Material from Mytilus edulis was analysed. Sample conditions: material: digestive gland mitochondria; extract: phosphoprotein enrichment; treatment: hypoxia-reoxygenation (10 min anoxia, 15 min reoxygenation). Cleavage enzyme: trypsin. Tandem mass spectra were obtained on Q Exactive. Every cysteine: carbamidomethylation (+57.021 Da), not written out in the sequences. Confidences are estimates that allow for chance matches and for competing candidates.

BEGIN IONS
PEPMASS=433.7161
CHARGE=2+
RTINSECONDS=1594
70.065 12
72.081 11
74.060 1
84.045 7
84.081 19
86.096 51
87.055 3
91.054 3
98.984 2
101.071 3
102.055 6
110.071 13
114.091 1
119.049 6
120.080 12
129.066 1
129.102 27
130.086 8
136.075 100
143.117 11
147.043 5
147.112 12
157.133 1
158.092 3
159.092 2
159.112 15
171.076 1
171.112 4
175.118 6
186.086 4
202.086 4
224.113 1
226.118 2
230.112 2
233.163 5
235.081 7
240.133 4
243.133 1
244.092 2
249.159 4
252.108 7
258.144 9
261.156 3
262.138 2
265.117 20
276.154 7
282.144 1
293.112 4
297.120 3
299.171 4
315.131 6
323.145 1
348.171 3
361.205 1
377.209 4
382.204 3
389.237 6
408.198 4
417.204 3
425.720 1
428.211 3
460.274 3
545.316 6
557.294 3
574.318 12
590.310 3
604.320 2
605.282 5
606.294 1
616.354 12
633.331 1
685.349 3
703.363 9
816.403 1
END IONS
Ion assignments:
m/z 147.112: y1 +K
m/z 276.154: y2 +E
m/z 389.237: y3 +L
m/z 460.274: y4 +A
m/z 574.318: y5 +N
m/z 703.363: y6 +E
m/z 293.112: b2 +YE
m/z 129.102: y1-18
m/z 130.086: y1-17
m/z 258.144: y2-18
m/z 557.294: y5-17
m/z 685.349: y6-18
m/z 265.117: a2
m/z 158.092: int(NA-28)
m/z 186.086: int(NA)
m/z 243.133: int(LE)
m/z 244.092: int(EN)
m/z 297.120: int(ENA-18)
m/z 299.171: int(NAL)
m/z 315.131: int(ENA)
m/z 428.211: int(ENAL)
m/z 84.045: immonium E-18
m/z 84.081: immonium K-17
m/z 86.096: immonium L/I
m/z 87.055: immonium N
m/z 102.055: immonium E
m/z 136.075: immonium Y
Best hit: YENALEK
Estimated probability: 0.99
Competing matches: n/a
Modified residues: none; Intensity explained: 62%; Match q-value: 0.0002; Residues the ladder does not order: none